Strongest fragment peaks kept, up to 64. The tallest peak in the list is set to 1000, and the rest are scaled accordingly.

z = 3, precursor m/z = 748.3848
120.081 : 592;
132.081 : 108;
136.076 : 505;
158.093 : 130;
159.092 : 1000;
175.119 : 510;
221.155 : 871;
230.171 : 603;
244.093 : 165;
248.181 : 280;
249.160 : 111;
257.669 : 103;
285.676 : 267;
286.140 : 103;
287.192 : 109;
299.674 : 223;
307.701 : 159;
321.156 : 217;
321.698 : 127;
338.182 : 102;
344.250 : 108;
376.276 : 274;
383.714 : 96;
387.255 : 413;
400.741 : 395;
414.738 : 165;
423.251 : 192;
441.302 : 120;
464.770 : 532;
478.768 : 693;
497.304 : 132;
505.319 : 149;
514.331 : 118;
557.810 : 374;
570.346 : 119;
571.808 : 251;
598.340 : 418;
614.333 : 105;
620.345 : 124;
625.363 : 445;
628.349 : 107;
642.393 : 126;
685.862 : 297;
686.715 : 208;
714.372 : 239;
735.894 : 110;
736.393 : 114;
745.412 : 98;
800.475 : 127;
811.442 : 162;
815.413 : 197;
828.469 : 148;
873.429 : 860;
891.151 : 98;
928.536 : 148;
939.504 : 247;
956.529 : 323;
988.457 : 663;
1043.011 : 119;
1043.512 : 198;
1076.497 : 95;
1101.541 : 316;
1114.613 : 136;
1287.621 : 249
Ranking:
* [TMT6plex]-RQQWQWIDGAMYLYR [99%]
PTMs: a TMT 6/10/11-plex tag on the N-terminus; Calculated mass: 2242.1309 Da; Matched intensity: 57%; Bond coverage: 11 of 14; From protein: Regenerating islet-derived protein 4 (REG4, Q9BYZ8); Position in protein: 102-116; Taxon: Homo sapiens; Neutral mass: 2242.133 Da
Identified fragments:
120.081 : 592 <none>;
132.081 : 108 <none>;
136.076 : 505 <imm. Y>;
158.093 : 130 <y1-NH3>;
159.092 : 1000 <imm. W>;
175.119 : 510 <y1>;
221.155 : 871 <none>;
230.171 : 603 <tag ion>;
244.093 : 165 <int DGA>;
248.181 : 280 <none>;
249.160 : 111 <none>;
257.669 : 103 <b2^2+>;
285.676 : 267 <none>;
286.140 : 103 <int IDG>;
287.192 : 109 <none>;
299.674 : 223 <none>;
307.701 : 159 <none>;
321.156 : 217 <y2-NH3>;
321.698 : 127 <b3^2+>;
338.182 : 102 <y2>;
344.250 : 108 <none>;
376.276 : 274 <none>;
383.714 : 96 <none>;
387.255 : 413 <none>;
400.741 : 395 <none>;
414.738 : 165 <b4^2+>;
423.251 : 192 <none>;
441.302 : 120 <none>;
464.770 : 532 <none>;
478.768 : 693 <b5^2+>;
497.304 : 132 <b2-NH3>;
505.319 : 149 <none>;
514.331 : 118 <b2>;
557.810 : 374 <none>;
570.346 : 119 <none>;
571.808 : 251 <b6^2+>;
598.340 : 418 <none>;
614.333 : 105 <y4>;
620.345 : 124 <none>;
625.363 : 445 <b3-NH3>;
628.349 : 107 <b7^2+>;
642.393 : 126 <b3>;
685.862 : 297 <b8^2+>;
686.715 : 208 <none>;
714.372 : 239 <b9^2+>;
735.894 : 110 <none>;
736.393 : 114 <none>;
745.412 : 98 <none>;
800.475 : 127 <a4>;
811.442 : 162 <b4-NH3>;
815.413 : 197 <b11^2+>;
828.469 : 148 <b4>;
873.429 : 860 <y7>;
891.151 : 98 <none>;
928.536 : 148 <a5>;
939.504 : 247 <b5-NH3>;
956.529 : 323 <b5>;
988.457 : 663 <y8>;
1043.011 : 119 <none>;
1043.512 : 198 <none>;
1076.497 : 95 <none>;
1101.541 : 316 <y9>;
1114.613 : 136 <none>;
1287.621 : 249 <y10>

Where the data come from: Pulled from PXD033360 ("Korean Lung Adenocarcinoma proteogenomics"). Sample species: Homo sapiens. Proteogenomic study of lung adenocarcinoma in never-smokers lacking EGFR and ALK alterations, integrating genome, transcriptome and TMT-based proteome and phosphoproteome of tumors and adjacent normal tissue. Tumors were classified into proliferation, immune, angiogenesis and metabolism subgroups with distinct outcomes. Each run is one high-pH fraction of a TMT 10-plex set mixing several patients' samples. Conditions of this sample: material: lung tissue; clinical group: never-smoker lung adenocarcinoma without EGFR or ALK alteration; extract: tryptic peptides, high-pH reversed-phase fraction, global proteome; fraction: 12. Enzymatic digestion was performed using trypsin. The peptide ions were fragmented by HCD; the mass spectrometer was Q Exactive.